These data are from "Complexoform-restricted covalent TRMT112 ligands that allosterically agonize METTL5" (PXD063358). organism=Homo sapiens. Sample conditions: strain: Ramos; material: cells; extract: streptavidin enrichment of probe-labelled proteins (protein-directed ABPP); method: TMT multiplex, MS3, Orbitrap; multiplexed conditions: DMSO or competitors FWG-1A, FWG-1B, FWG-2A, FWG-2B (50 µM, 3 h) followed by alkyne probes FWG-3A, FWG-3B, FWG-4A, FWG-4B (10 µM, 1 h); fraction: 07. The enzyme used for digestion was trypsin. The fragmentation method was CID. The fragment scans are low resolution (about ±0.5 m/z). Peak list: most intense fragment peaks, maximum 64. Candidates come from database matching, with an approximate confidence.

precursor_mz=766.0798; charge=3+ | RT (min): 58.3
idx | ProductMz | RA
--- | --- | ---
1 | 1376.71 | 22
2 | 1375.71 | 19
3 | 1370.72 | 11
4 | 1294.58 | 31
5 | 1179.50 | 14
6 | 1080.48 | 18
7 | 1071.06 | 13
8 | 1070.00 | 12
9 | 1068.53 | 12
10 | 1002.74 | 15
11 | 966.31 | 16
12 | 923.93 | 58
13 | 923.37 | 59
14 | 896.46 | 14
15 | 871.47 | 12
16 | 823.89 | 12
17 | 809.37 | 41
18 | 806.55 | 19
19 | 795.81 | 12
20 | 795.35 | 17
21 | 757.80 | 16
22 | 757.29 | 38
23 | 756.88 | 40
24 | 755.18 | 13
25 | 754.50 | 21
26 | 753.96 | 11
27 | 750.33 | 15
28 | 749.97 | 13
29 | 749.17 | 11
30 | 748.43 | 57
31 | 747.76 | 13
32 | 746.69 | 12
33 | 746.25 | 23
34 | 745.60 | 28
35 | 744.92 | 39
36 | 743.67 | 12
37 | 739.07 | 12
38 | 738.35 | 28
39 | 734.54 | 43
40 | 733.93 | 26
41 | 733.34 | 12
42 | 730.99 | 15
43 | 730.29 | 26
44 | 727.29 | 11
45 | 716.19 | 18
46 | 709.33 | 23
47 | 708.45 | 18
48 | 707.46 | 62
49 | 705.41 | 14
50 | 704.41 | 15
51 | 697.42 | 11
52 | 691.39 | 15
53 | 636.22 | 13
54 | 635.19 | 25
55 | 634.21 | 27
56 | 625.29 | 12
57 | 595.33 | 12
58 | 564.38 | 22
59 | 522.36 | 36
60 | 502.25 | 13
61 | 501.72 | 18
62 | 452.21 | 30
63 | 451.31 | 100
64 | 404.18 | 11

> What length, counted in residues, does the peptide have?
It contains 18 residues.

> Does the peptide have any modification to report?
Yes (a TMTpro tag on the N-terminus, oxidation on M2 and a TMTpro tag on K18).

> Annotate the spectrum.
451.31 y1 +K[TMTpro], 522.36 y2 +A, 707.46 y4 +GQ, 806.55 y5 +V, 1002.74 y7 +PV, 625.29 y9²⁺ +MD, 738.35 b5, 809.37 b6 +A, 1179.50 b10, 1294.58 b11 +D, 795.35 b14²⁺ +PVV, 823.89 b15²⁺ +G, 923.37 b17²⁺ +QA, 452.21 y1 M+1, 708.45 y4 M+1

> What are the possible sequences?
[TMTpro]-GM[Oxidation]GTAAPAAMDPVVGQAK[TMTpro]
Confidence in the match: very strong

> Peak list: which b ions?
b5, b6, b10, b11, b14, b15 and b17.